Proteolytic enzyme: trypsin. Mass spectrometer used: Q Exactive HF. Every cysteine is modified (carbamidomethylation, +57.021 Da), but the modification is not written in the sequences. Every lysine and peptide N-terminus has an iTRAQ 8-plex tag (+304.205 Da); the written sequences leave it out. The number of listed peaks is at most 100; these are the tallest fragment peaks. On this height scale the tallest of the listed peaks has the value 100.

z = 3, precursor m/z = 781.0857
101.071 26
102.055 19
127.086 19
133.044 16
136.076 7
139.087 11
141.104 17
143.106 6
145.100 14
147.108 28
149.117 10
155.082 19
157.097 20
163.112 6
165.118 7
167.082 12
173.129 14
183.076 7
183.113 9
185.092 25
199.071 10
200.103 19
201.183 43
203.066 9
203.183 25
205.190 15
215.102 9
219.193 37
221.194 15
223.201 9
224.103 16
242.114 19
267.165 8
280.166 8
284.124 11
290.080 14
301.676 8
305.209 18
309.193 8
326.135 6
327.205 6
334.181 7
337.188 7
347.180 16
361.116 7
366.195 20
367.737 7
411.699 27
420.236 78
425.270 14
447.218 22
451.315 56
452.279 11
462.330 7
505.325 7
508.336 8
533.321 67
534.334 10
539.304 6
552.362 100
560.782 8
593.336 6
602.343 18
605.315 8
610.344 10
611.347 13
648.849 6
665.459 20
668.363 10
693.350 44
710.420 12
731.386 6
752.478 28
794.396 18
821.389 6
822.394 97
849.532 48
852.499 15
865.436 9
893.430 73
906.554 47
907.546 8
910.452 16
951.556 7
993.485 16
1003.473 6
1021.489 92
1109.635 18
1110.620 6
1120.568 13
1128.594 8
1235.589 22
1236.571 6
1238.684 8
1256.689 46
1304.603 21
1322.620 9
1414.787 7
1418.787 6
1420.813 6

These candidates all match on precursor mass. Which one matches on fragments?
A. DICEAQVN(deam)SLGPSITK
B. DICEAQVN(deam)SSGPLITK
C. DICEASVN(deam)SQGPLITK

(A)

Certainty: 0.99
Ion assignments: y2 552.36, b4 822.39, b6 1021.49, b1 420.24, b5 893.43, b2 533.32, y1 451.32, y5 849.53, y6 906.55, b3 693.35, y4 752.48, imm. Q 101.07, int(PS) 185.09, b8 1235.59, b9-H2O 1304.60, int(PS-CO) 157.10, int(GPS) 242.11, int(AQ) 200.10, imm. E 102.06, int(GP) 155.08, int(GP-CO) 127.09, whole tag 305.21, y9-H2O²⁺ 602.34, a4 794.40, int(GPS-H2O) 224.10, imm. C(cam) 133.04, int(CE) 290.08, y5²⁺ 425.27, y9²⁺ 611.35, b7 1120.57, int(PS-H2O) 167.08, a5 865.44, int(N(deam)S) 203.07, b9 1322.62, int(VN(deam)) 215.10, a2 505.33, int(CEA) 361.12, y4-H2O²⁺ 367.74, b6-H2O 1003.47